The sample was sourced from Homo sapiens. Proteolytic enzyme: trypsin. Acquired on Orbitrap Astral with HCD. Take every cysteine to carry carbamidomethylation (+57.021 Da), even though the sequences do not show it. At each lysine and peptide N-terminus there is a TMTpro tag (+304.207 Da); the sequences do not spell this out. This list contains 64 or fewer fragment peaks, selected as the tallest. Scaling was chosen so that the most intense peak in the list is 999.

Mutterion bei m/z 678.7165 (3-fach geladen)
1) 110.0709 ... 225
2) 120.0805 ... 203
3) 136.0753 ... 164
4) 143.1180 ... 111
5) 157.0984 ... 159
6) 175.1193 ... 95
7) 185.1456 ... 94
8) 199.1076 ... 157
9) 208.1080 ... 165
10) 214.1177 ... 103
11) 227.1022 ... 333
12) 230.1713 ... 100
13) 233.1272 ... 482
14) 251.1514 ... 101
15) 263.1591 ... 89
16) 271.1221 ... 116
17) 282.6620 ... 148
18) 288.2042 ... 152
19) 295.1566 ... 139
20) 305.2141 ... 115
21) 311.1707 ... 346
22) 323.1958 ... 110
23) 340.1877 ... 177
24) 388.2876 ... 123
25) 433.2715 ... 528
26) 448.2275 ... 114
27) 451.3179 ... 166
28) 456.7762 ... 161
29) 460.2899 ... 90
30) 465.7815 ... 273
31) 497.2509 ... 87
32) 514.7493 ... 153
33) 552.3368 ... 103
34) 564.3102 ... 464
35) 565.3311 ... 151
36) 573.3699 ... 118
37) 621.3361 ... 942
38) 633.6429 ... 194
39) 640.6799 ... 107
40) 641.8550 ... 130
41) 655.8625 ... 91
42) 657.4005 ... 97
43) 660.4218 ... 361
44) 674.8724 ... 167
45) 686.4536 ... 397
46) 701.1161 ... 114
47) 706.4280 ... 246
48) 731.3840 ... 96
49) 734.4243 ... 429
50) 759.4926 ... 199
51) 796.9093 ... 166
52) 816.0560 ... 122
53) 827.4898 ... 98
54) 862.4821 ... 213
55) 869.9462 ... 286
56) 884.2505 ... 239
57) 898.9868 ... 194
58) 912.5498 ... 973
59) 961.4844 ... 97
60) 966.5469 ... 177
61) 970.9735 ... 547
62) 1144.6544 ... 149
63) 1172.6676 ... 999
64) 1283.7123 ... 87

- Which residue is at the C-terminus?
  R = arginine.

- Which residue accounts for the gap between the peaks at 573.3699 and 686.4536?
  Between the peaks lies a gap of 113.0837, matching leucine or isoleucine (L/I), for which the residue mass is 113.0841.

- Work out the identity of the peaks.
  136.0753 = immonium Y, 175.1193 = y1, 199.1076 = internal PE-CO, 227.1022 = internal PE, 305.2141 = cleaved tag, 340.1877 = internal PEI, 433.2715 = b1, 456.7762 = y8²⁺, 460.2899 = y4, 552.3368 = internal PEILV, 564.3102 = b2, 573.3699 = y5, 621.3361 = b3, 641.8550 = y11-H2O²⁺, 686.4536 = y6, 706.4280 = a4, 734.4243 = b4, 862.4821 = b5, 912.5498 = y8, 1172.6676 = y10, 1283.7123 = y11-NH3

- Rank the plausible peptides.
  QMGLQPYPEILVVSR [99%]

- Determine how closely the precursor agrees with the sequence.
  Calc. m/z 678.7174, error -1.4 ppm.

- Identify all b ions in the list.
  b1, b2, b3, b4 and b5.